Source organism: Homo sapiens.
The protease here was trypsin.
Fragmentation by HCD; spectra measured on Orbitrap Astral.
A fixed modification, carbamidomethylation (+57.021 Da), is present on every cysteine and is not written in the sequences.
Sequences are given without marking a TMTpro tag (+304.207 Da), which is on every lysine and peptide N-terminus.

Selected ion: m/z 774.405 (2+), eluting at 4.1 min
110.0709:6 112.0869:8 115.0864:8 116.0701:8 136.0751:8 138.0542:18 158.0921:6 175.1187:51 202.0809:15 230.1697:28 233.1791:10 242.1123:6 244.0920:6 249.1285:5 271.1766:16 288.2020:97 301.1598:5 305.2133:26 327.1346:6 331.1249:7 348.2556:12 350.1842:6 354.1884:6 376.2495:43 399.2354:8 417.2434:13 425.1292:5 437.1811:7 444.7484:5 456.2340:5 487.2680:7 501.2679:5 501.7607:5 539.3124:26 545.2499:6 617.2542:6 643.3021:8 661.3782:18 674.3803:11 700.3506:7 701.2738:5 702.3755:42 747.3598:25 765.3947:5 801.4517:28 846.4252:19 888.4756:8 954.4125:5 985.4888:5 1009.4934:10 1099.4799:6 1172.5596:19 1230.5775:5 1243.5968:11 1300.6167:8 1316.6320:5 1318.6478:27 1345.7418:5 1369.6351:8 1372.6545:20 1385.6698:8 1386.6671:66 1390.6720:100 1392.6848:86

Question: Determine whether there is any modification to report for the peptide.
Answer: Negative.

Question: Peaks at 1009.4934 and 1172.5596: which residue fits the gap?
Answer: Gap 163.0662: tyrosine (Y), residue mass 163.0633.

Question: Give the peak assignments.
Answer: {"175.1187": "y1", "288.2020": "y2", "417.2434": "y3", "747.3598": "y6", "846.4252": "y7", "1009.4934": "y8", "1172.5596": "y9", "376.2495": "b1", "539.3124": "b2", "702.3755": "b3", "801.4517": "b4", "888.4756": "b5", "158.0921": "y1-NH3", "271.1766": "y2-NH3", "399.2354": "y3-H2O", "643.3021": "y5-NH3", "985.4888": "b6-NH3", "348.2556": "a1", "674.3803": "a3", "765.3947": "precursor-H2O++", "202.0809": "int(SN)", "244.0920": "int(NE)", "327.1346": "int(YY)", "331.1249": "int(SNE)", "112.0869": "imm R-NH3", "136.0751": "imm Y", "305.2133": "tag ion"}

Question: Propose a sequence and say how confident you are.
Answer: AYYVSNEELR
How sure: almost certain